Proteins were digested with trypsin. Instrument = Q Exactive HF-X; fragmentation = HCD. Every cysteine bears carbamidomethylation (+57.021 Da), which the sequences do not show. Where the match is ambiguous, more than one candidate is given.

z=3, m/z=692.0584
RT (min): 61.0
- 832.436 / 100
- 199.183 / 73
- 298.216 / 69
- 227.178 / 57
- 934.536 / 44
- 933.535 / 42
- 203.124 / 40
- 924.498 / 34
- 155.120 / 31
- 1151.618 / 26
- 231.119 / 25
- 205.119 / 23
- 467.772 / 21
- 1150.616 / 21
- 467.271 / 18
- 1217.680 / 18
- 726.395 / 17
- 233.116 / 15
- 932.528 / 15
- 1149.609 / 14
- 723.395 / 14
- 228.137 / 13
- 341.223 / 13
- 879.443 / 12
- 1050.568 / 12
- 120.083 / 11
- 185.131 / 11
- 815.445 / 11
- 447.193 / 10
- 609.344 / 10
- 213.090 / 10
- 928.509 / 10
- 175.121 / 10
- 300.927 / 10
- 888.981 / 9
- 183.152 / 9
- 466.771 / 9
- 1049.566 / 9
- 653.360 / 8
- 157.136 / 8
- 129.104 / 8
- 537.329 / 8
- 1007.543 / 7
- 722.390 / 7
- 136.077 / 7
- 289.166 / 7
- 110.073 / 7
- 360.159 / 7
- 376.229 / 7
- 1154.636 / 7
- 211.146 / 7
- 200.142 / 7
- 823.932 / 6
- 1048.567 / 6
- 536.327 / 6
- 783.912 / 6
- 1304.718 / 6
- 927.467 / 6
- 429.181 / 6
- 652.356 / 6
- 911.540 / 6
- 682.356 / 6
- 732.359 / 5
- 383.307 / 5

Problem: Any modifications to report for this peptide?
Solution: None.

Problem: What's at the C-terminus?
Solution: Arginine, R.

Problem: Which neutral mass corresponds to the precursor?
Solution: The m/z less the proton mass (1.00728), all multiplied by 3, is 2073.153 Da.

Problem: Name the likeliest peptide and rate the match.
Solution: LIALPDFSPIKFNLSENR
Match confidence: almost certain

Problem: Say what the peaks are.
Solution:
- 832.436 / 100 [y14²⁺]
- 199.183 / 73 [a2]
- 298.216 / 69 [b3]
- 227.178 / 57 [b2]
- 934.536 / 44 [unknown]
- 933.535 / 42 [unknown]
- 203.124 / 40 [unknown]
- 924.498 / 34 [y16²⁺]
- 155.120 / 31 [unknown]
- 1151.618 / 26 [unknown]
- 231.119 / 25 [unknown]
- 205.119 / 23 [unknown]
- 467.772 / 21 [unknown]
- 1150.616 / 21 [unknown]
- 467.271 / 18 [unknown]
- 1217.680 / 18 [y10]
- 726.395 / 17 [y12²⁺]
- 233.116 / 15 [unknown]
- 932.528 / 15 [unknown]
- 1149.609 / 14 [unknown]
- 723.395 / 14 [unknown]
- 228.137 / 13 [internal NL]
- 341.223 / 13 [unknown]
- 879.443 / 12 [y7]
- 1050.568 / 12 [unknown]
- 120.083 / 11 [imm F]
- 185.131 / 11 [internal IA]
- 815.445 / 11 [unknown]
- 447.193 / 10 [internal PDFS]
- 609.344 / 10 [y10²⁺]
- 213.090 / 10 [internal PD]
- 928.509 / 10 [unknown]
- 175.121 / 10 [y1]
- 300.927 / 10 [unknown]
- 888.981 / 9 [y15²⁺]
- 183.152 / 9 [internal LP-CO]
- 466.771 / 9 [unknown]
- 1049.566 / 9 [unknown]
- 653.360 / 8 [unknown]
- 157.136 / 8 [internal IA-CO]
- 129.104 / 8 [unknown]
- 537.329 / 8 [unknown]
- 1007.543 / 7 [y8]
- 722.390 / 7 [unknown]
- 136.077 / 7 [unknown]
- 289.166 / 7 [y2]
- 110.073 / 7 [unknown]
- 360.159 / 7 [internal PDF]
- 376.229 / 7 [unknown]
- 1154.636 / 7 [unknown]
- 211.146 / 7 [internal LP]
- 200.142 / 7 [internal NL-CO]
- 823.932 / 6 [y14-NH3²⁺]
- 1048.567 / 6 [unknown]
- 536.327 / 6 [unknown]
- 783.912 / 6 [y13²⁺]
- 1304.718 / 6 [y11]
- 927.467 / 6 [unknown]
- 429.181 / 6 [unknown]
- 652.356 / 6 [unknown]
- 911.540 / 6 [unknown]
- 682.356 / 6 [unknown]
- 732.359 / 5 [unknown]
- 383.307 / 5 [unknown]

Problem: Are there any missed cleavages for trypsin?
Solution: Yes; the enzyme missed 1, after K11.

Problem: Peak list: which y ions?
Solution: y1, y2, y7, y8, y10, y11, y12, y13, y14, y15 and y16.

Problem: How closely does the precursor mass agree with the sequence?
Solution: The deviation from the calculated m/z of 692.0492 is +13.2 ppm.

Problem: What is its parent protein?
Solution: M3 family oligoendopeptidase (RAK27_06750, A0AAW9JS55, Carnobacterium maltaromaticum), residues 125 to 142.